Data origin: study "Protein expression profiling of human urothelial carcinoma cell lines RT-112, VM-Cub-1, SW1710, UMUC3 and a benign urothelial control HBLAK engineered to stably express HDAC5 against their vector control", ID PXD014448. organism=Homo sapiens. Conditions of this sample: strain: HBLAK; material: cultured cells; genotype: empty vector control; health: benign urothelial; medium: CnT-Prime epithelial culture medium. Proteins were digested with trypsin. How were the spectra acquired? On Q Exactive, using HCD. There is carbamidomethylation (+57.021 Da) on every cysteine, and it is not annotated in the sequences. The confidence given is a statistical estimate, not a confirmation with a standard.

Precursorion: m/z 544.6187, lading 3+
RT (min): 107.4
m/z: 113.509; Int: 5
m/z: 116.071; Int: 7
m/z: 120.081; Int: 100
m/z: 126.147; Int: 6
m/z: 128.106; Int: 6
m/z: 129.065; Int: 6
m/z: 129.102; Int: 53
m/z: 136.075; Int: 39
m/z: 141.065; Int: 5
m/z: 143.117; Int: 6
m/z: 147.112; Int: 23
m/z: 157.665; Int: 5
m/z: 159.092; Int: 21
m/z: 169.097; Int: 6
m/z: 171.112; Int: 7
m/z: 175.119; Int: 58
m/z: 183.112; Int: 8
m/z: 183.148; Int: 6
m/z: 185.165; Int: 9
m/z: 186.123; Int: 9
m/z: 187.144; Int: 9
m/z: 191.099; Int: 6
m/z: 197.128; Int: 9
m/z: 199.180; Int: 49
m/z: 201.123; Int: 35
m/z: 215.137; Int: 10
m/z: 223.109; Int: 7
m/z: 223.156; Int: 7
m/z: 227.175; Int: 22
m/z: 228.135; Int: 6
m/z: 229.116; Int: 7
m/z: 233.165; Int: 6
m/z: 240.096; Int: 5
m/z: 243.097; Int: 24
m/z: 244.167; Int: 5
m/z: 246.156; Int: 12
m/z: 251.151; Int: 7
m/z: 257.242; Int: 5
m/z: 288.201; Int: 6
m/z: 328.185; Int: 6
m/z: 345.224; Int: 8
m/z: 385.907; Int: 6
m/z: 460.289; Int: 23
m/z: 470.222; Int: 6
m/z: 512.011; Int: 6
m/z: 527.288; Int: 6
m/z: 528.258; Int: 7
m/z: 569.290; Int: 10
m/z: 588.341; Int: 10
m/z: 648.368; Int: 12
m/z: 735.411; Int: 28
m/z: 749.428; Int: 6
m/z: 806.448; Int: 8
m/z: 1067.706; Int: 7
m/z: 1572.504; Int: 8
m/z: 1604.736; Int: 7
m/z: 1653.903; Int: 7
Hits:
* [+42.0106]-EAINVEQAFQTIAR 0.85
Modified residues: acetylation on the N-terminus
Calculated monoisotopic mass: 1630.8315 Da
Precursor mass error: +1.7 ppm
Explained intensity: 36%
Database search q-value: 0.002
Protein match: Ras-related protein Rab-7a (RAB7A, P51149)
Protein positions: 158-171
Organism: Homo sapiens
Annotation:
m/z: 113.509; Int: 5 ?
m/z: 116.071; Int: 7 ?
m/z: 120.081; Int: 100 imm. F
m/z: 126.147; Int: 6 ?
m/z: 128.106; Int: 6 ?
m/z: 129.065; Int: 6 ?
m/z: 129.102; Int: 53 ?
m/z: 136.075; Int: 39 ?
m/z: 141.065; Int: 5 ?
m/z: 143.117; Int: 6 ?
m/z: 147.112; Int: 23 ?
m/z: 157.665; Int: 5 ?
m/z: 159.092; Int: 21 ?
m/z: 169.097; Int: 6 ?
m/z: 171.112; Int: 7 ?
m/z: 175.119; Int: 58 y1
m/z: 183.112; Int: 8 ?
m/z: 183.148; Int: 6 ?
m/z: 185.165; Int: 9 ?
m/z: 186.123; Int: 9 ?
m/z: 187.144; Int: 9 ?
m/z: 191.099; Int: 6 ?
m/z: 197.128; Int: 9 ?
m/z: 199.180; Int: 49 ?
m/z: 201.123; Int: 35 ?
m/z: 215.137; Int: 10 ?
m/z: 223.109; Int: 7 ?
m/z: 223.156; Int: 7 ?
m/z: 227.175; Int: 22 ?
m/z: 228.135; Int: 6 ?
m/z: 229.116; Int: 7 ?
m/z: 233.165; Int: 6 ?
m/z: 240.096; Int: 5 ?
m/z: 243.097; Int: 24 b2
m/z: 244.167; Int: 5 ?
m/z: 246.156; Int: 12 y2
m/z: 251.151; Int: 7 ?
m/z: 257.242; Int: 5 ?
m/z: 288.201; Int: 6 ?
m/z: 328.185; Int: 6 a3
m/z: 345.224; Int: 8 ?
m/z: 385.907; Int: 6 ?
m/z: 460.289; Int: 23 y4
m/z: 470.222; Int: 6 b4
m/z: 512.011; Int: 6 ?
m/z: 527.288; Int: 6 ?
m/z: 528.258; Int: 7 ?
m/z: 569.290; Int: 10 b5
m/z: 588.341; Int: 10 y5
m/z: 648.368; Int: 12 ?
m/z: 735.411; Int: 28 y6
m/z: 749.428; Int: 6 ?
m/z: 806.448; Int: 8 y7
m/z: 1067.706; Int: 7 ?
m/z: 1572.504; Int: 8 ?
m/z: 1604.736; Int: 7 ?
m/z: 1653.903; Int: 7 ?